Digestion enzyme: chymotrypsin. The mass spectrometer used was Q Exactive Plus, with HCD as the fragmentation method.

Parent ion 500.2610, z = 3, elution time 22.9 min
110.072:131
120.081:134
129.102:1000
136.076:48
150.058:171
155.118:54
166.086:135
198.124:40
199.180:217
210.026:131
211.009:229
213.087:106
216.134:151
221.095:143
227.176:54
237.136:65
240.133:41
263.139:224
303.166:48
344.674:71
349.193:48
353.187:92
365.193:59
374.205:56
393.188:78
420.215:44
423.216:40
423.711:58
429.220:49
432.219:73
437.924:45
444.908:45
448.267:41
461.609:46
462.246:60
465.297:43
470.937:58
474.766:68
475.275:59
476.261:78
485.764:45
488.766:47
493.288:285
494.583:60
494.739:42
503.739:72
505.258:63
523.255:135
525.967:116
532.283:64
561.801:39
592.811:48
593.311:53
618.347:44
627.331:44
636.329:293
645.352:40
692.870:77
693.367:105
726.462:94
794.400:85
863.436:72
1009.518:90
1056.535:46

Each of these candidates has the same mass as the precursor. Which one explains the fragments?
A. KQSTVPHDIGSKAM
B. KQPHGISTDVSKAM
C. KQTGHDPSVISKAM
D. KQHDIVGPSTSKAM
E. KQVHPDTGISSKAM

Option: E; peptide: KQVHPDTGISSKAM. b and y ions that find a matching peak: 4 for A, 4 for B, 4 for C, 4 for D and 14 for E.

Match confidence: very strong
Ion assignments: 110.072 imm. H, 120.081 b2-H2O++, 150.058 y1, 221.095 y2, 240.133 b2-NH3, 303.166 internal SSK, 344.674 b6-NH3++, 349.193 y3, 353.187 b6++, 365.193 internal QVH, 374.205 internal SSKA, 423.216 b8-H2O++, 423.711 b8-NH3++, 432.219 b8++, 462.246 internal QVHP, 475.275 b4-H2O, 476.261 b4-NH3, 488.766 b9++, 493.288 b4, 494.583 parent-NH3+++, 494.739 y10-H2O++, 503.739 y10++, 523.255 y5, 532.283 b10++, 636.329 y6, 693.367 y7, 794.400 y8, 863.436 b8